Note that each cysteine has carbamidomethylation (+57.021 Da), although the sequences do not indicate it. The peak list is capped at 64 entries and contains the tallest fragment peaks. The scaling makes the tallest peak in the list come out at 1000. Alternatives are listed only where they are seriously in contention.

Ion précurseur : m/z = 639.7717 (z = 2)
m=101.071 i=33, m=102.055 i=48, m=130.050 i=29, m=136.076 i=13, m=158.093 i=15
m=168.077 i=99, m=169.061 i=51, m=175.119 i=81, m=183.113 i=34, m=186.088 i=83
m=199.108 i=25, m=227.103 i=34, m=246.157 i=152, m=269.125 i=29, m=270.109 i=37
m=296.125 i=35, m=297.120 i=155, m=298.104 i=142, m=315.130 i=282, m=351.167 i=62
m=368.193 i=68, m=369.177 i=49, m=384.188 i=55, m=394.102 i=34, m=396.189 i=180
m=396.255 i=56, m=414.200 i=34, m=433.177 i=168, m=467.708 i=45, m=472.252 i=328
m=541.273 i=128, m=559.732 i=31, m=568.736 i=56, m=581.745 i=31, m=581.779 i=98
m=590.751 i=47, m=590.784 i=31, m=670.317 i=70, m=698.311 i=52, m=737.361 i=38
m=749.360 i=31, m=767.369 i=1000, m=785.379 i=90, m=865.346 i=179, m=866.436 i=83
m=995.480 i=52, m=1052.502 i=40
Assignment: QGEVPES[Phospho]PEAR - high, 99%
Modified residues: phosphorylation on S7
Elemental formula: C49H80N15O23P
Calculated mass: 1277.5289 Da
Mass error: -0.0 ppm
Cleavages seen: 6 of 10
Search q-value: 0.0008
Protein: Nuclear body protein SP140-like protein (SP140L, Q9H930)
Protein's organism: Homo sapiens
Residues whose order the peaks leave open: Q1-G2, P5-S7, P8-E9
Marked peaks:
m/z 175.12: y1
m/z 246.16: y2
m/z 472.25: y4
m/z 865.35: y7
m/z 433.18: y7++
m/z 186.09: b2
m/z 315.13: b3
m/z 414.20: b4
m/z 541.27: y5-H3PO4
m/z 670.32: y6-H3PO4
m/z 767.37: y7-H3PO4
m/z 384.19: y7-H3PO4++
m/z 866.44: y8-H3PO4
m/z 995.48: y9-H3PO4
m/z 1052.50: y10-H3PO4
m/z 168.08: b2-H2O
m/z 169.06: b2-NH3
m/z 297.12: b3-H2O
m/z 298.10: b3-NH3
m/z 396.19: b4-H2O
m/z 101.07: a1
m/z 158.09: a2
m/z 590.78: precursor-H3PO4++
m/z 199.11: internal PE-CO
m/z 227.10: internal PE
m/z 394.10: internal PES[Phospho]
m/z 102.06: Imm-E

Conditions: Species of origin: Homo sapiens. The study examines how the DNA double strand break inducer etoposide changes phosphorylation of the NF-kB subunit RelA and its binding partners over time in U2OS cells. HA-RelA was immunoprecipitated from cells treated with etoposide for 30, 60 or 120 min or with DMSO vehicle, with three biological replicates each. Phosphopeptides were then quantified label-free. Sample conditions: strain: U2OS; material: cells; genotype: stable HA-RelA expression; treatment: vehicle (DMSO); dose: 0.1% DMSO; time: 120 min; medium: DMEM with 10% FBS; extract: anti-HA RelA immunoprecipitation, TiO2 phosphopeptide enrichment. The peptides come from proteins digested with trypsin. Mass spectrometer Q Exactive HF, fragmentation HCD.